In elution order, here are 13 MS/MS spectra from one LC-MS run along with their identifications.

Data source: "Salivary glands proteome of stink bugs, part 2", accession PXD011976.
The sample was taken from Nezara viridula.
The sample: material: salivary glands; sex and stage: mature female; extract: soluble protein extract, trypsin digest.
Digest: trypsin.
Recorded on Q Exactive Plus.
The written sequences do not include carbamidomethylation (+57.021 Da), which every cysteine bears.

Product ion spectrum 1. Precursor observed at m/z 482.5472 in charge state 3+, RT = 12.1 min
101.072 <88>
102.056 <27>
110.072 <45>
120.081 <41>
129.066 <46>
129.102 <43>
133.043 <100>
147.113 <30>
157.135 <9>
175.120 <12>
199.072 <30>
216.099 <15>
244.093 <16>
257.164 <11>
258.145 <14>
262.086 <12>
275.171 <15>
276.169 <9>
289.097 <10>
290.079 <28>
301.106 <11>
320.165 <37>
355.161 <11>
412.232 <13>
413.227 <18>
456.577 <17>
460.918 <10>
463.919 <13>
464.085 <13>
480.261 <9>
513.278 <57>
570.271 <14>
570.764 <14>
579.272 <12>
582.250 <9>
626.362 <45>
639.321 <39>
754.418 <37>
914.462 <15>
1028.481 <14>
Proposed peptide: GACENCGAITHQK (prob. 0.99)
Labelled peaks: y1 147.113; y2 275.171; y3 412.232; y4 513.278; y5 626.362; y7 754.418; y10²⁺ 579.272; b2 129.066; b3 289.097; y1-H2O 129.102; y2-NH3 258.145; y10-H2O²⁺ 570.271; y10-NH3²⁺ 570.764; a2 101.072; internal EN-CO 216.099; internal EN 244.093; internal CE-CO 262.086; internal CE 290.079; imm(E) 102.056; imm(H) 110.072; imm(C(cam)) 133.043

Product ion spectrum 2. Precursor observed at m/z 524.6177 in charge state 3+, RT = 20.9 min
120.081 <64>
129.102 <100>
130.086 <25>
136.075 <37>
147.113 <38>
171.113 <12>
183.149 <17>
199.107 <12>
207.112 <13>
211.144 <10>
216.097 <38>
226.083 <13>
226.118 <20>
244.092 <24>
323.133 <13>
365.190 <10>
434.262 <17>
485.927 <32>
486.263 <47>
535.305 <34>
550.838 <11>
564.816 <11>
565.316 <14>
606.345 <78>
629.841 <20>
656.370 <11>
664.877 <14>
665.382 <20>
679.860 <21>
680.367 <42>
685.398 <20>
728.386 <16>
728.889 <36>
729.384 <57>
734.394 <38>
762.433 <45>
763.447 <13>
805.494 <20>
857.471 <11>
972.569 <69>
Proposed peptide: NENNKPLGVATSSLK (prob. 0.99)
Labelled peaks: y1 147.113; y4 434.262; y5 535.305; y6 606.345; y8 762.433; y10 972.569; y11²⁺ 550.838; y13²⁺ 664.877; b2 244.092; y1-H2O 129.102; y1-NH3 130.086; y13-NH3²⁺ 656.370; b2-H2O 226.083; a2 216.097; y13²⁺ M+1 665.382

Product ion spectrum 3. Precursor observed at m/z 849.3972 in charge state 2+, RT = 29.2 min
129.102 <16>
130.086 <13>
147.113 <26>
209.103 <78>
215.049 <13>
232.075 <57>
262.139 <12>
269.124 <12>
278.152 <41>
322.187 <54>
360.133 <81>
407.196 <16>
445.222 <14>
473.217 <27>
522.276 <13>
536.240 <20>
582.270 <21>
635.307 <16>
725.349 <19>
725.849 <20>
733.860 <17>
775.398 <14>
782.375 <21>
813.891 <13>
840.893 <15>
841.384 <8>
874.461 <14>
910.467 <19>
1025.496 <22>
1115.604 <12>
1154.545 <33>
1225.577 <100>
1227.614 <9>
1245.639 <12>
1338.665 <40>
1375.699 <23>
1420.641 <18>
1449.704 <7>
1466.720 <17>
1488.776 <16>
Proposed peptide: ACQIAEDKFVEEMK (prob. 0.99)
Labelled peaks: y1 147.113; y2 278.152; y3 407.196; y4 536.240; y5 635.307; y6 782.375; y7 910.467; y8 1025.496; y9 1154.545; y10 1225.577; y11 1338.665; y12 1466.720; y12²⁺ 733.860; b2 232.075; b3 360.133; b4 473.217; b12 1420.641; y1-H2O 129.102; y1-NH3 130.086; y12-NH3 1449.704; y12-NH3²⁺ 725.349; a4 445.222; y12-NH3²⁺ M+1 725.849
Likely also present: AHIMEIQVNGGTIADK (2+, m/z 848.94): b2 209.103; y2 262.139; b3 322.187; b5 582.270; y8 775.398; y9 874.461; y11 1115.604; y14 1488.776

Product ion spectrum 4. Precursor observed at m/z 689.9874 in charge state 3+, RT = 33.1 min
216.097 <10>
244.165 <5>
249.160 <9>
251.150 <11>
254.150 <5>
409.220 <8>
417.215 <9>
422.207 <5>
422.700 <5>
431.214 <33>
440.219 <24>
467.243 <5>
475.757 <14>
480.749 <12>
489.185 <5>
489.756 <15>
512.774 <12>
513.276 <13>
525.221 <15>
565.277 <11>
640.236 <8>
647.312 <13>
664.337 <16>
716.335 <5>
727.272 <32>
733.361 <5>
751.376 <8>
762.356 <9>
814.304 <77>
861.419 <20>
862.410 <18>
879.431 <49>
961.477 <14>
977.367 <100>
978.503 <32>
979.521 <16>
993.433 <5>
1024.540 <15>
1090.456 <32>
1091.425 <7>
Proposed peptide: QADHLVSQVLYSSDCMSK (prob. 0.99)
Labelled peaks: y4 525.221; y5 640.236; y6 727.272; y7 814.304; y8 977.367; y8²⁺ 489.185; y9 1090.456; b5 565.277; b6 664.337; b7 751.376; b8 879.431; b8²⁺ 440.219; b9 978.503; b9²⁺ 489.756; b6-NH3 647.312; b7-H2O 733.361; b8-H2O 861.419; b8-NH3 862.410; b8-H2O²⁺ 431.214; b9-NH3 961.477; b9-H2O²⁺ 480.749; internal SQ 216.097; internal HL 251.150

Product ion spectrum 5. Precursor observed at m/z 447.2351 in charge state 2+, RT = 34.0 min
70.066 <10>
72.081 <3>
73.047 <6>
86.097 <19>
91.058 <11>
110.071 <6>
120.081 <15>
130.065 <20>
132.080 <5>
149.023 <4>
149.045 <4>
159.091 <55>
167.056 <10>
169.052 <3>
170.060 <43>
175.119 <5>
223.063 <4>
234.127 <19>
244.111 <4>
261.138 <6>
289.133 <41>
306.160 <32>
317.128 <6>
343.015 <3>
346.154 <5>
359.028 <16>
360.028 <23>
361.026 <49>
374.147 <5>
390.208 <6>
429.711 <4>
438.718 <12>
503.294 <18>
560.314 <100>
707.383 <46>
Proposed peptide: WFGLQSR (prob. 0.99)
Labelled peaks: y1 175.119; y3 390.208; y4 503.294; y5 560.314; y6 707.383; a2 306.160; precursor-NH3²⁺ 438.718; imm(L/I) 86.097; imm(F) 120.081; imm(W) 159.091

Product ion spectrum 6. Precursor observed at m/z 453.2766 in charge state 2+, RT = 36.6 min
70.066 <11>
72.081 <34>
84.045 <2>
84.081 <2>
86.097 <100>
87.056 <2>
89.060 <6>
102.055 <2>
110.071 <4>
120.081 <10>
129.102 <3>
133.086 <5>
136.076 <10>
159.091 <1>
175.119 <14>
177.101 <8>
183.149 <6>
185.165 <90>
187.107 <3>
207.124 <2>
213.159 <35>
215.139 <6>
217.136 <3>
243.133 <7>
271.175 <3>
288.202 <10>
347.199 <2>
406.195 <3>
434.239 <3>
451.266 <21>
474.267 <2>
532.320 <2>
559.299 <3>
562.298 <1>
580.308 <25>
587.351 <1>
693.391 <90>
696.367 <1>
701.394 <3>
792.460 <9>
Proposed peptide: LVLEYLR (prob. 0.99)
Labelled peaks: y1 175.119; y2 288.202; y3 451.266; y4 580.308; y5 693.391; y5²⁺ 347.199; y6 792.460; b2 213.159; y2-NH3 271.175; y3-NH3 434.239; y4-H2O 562.298; a2 185.165; internal LE-CO 215.139; internal LE 243.133; internal LEY 406.195; imm(V) 72.081; imm(E-H2O) 84.045; imm(L/I) 86.097; imm(E) 102.055; imm(Y) 136.076

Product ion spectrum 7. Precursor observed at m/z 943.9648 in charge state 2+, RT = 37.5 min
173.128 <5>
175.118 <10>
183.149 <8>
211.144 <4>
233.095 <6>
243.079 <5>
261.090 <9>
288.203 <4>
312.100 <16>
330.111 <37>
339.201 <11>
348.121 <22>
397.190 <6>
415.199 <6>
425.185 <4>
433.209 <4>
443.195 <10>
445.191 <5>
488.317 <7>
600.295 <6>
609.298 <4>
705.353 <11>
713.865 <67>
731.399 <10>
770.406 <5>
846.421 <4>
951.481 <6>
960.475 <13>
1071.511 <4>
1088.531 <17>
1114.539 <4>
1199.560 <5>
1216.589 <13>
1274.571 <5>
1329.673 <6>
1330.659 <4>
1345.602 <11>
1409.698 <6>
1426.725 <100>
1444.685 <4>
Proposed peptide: EMSIPLQQNDNESLIR (prob. 0.99)
Labelled peaks: y1 175.118; y2 288.203; y4 488.317; y6 731.399; y7 846.421; y8 960.475; y9 1088.531; y10 1216.589; y11 1329.673; y12 1426.725; y12²⁺ 713.865; y13²⁺ 770.406; b2 261.090; b3 348.121; y9-NH3 1071.511; y10-NH3 1199.560; y12-NH3 1409.698; y12-NH3²⁺ 705.353; b2-H2O 243.079; b3-H2O 330.111; b4-H2O 443.195; a2 233.095; internal IP-CO 183.149; internal IP 211.144; internal PLQ 339.201
Likely also present: SDIEVACYGYEGIDAVK (2+, m/z 944.93): b4 445.191; y9 951.481; y10 1114.539; y11 1274.571; y12 1345.602

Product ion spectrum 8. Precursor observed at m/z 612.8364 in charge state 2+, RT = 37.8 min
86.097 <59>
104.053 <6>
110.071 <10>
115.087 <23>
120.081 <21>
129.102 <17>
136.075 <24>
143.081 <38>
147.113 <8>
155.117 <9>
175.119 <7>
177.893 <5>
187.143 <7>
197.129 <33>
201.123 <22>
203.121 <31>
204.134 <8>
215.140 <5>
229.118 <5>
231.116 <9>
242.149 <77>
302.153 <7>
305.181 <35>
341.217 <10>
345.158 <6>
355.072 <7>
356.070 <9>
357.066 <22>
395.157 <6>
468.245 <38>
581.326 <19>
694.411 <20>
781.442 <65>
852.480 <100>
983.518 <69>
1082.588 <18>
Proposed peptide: AAVMASLLYTGK (prob. 0.99)
Labelled peaks: y1 147.113; y2 204.134; y3 305.181; y4 468.245; y5 581.326; y6 694.411; y7 781.442; y8 852.480; y9 983.518; y10 1082.588; b2 143.081; b3 242.149; y1-H2O 129.102; a2 115.087; internal SL 201.123; internal VM-CO 203.121; internal VM 231.116; internal AVM 302.153; imm(L/I) 86.097; imm(M) 104.053; imm(Y) 136.075

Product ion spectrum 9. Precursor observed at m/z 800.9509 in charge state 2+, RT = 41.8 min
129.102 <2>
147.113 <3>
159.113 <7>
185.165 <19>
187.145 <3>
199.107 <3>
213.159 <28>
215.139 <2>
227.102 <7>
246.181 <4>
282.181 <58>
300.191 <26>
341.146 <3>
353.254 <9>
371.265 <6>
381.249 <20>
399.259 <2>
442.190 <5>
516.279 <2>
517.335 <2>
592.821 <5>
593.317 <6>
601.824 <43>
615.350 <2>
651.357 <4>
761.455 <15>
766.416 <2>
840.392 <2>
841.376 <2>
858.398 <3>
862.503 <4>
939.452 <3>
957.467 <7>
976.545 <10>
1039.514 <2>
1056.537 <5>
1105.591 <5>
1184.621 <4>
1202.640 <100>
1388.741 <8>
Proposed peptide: VLSVPENTPFTAVVK (prob. 0.99)
Labelled peaks: y1 147.113; y2 246.181; y5 517.335; y7 761.455; y8 862.503; y9 976.545; y10 1105.591; y11 1202.640; y11²⁺ 601.824; y12²⁺ 651.357; y13 1388.741; b2 213.159; b3 300.191; b4 399.259; y1-H2O 129.102; y11-H2O 1184.621; y11-H2O²⁺ 592.821; b3-H2O 282.181; b4-H2O 381.249; a2 185.165; a4 371.265; internal TP 199.107; internal PE 227.102; internal PEN 341.146; internal PENT 442.190; internal PFTAV 516.279; internal PFTAVV 615.350; y11-H2O²⁺ M+1 593.317

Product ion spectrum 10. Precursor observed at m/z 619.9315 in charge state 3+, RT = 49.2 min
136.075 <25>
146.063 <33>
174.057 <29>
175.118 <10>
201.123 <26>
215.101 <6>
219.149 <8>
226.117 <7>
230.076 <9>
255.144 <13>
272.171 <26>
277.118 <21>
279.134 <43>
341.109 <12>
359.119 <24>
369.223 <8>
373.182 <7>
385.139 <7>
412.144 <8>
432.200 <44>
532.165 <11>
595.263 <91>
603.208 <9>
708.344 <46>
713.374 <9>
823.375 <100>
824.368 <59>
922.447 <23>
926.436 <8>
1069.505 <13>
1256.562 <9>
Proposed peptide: [+42.0106]-MENDAGEFVDLYCPR (prob. 0.99)
Labelled peaks: y1 175.118; y2 272.171; y3 432.200; y4 595.263; y5 708.344; y6 823.375; y7 922.447; y8 1069.505; b1 174.057; b4 532.165; b5 603.208; y2-NH3 255.144; a1 146.063; internal VD 215.101; internal ND 230.076; internal EF 277.118; internal END-H2O 341.109; internal END 359.119; imm(Y) 136.075

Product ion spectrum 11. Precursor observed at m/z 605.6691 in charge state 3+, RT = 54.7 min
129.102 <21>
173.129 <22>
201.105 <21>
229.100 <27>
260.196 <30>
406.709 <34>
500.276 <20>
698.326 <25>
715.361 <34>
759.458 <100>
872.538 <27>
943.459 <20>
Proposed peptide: SKEELQPMISALLDIK (prob. 0.90)
Labelled peaks: y2 260.196; y7 759.458; y8 872.538; b6 715.361; b7²⁺ 406.709; b8 943.459; y1-H2O 129.102; b4-NH3²⁺ 229.100; b6-NH3 698.326

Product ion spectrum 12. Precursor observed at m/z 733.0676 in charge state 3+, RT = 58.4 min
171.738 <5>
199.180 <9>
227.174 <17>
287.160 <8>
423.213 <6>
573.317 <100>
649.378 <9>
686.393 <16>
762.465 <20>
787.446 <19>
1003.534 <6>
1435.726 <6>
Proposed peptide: LLVWHIPSFTDTTLPVMAR (prob. 0.90)
Labelled peaks: y5 573.317; y5²⁺ 287.160; y6 686.393; y7 787.446; y9 1003.534; y13 1435.726; b2 227.174; b5 649.378; b6 762.465; a2 199.180; internal VWH 423.213

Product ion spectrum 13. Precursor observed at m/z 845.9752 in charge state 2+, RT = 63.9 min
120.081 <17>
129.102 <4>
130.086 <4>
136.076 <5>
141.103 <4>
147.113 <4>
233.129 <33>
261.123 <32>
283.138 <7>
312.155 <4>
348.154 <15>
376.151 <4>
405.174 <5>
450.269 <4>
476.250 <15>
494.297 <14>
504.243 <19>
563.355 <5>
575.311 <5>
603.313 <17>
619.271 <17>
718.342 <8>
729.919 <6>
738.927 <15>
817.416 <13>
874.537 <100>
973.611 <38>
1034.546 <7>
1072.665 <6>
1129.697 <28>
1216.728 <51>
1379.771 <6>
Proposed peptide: VDPYSGVVPGLLSIFK (prob. 0.99)
Labelled peaks: y1 147.113; y4 494.297; y8 874.537; y9 973.611; y10 1072.665; y11 1129.697; y12 1216.728; y14²⁺ 738.927; b3 312.155; b6 619.271; b7 718.342; b8 817.416; y1-H2O 129.102; y1-NH3 130.086; y14-H2O²⁺ 729.919; internal PY-CO 233.129; internal PY 261.123; internal PYS 348.154; internal DPY 376.151; internal PYSG 405.174; internal PYSGV 504.243; internal PYSGVV 603.313; imm(F) 120.081; imm(Y) 136.076